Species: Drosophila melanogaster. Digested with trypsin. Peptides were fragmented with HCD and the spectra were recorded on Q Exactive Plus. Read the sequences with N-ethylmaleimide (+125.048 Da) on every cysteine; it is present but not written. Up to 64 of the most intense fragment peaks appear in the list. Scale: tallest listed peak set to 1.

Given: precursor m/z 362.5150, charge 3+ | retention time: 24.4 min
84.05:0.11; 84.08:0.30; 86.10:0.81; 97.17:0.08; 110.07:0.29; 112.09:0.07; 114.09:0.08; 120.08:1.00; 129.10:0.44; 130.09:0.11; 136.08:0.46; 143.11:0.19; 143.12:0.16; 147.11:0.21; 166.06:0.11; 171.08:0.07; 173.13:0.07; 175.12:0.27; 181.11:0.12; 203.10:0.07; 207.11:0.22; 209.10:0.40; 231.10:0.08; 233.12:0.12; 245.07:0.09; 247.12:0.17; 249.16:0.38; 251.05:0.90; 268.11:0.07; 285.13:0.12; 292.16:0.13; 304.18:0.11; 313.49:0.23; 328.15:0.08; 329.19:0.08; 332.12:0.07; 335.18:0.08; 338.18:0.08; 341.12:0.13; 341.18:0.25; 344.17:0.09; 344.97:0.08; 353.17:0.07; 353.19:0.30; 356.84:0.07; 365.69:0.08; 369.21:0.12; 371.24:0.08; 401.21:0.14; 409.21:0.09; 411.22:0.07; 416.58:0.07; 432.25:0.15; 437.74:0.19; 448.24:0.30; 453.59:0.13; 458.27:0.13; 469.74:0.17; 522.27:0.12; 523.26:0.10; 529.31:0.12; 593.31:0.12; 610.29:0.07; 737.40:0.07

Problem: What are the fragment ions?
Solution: 175.12 = y1; 522.27 = y4; 593.31 = y5; 365.69 = y6^2; 401.21 = y7^2; 469.74 = y8^2; 313.49 = y8^3; 285.13 = b2; 247.12 = b4^2; 371.24 = y3-CH4SO; 458.27 = y4-CH4SO; 529.31 = y5-CH4SO; 737.40 = y7-CH4SO; 369.21 = y7-CH4SO^2; 437.74 = y8-CH4SO^2; 341.18 = parent-CH4SO^3; 356.84 = parent-NH3^3; 86.10 = imm L/I; 110.07 = imm H; 112.09 = imm R-NH3; 120.08 = imm F

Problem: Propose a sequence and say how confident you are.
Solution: FHAHASM[+15.9949]LR, 99%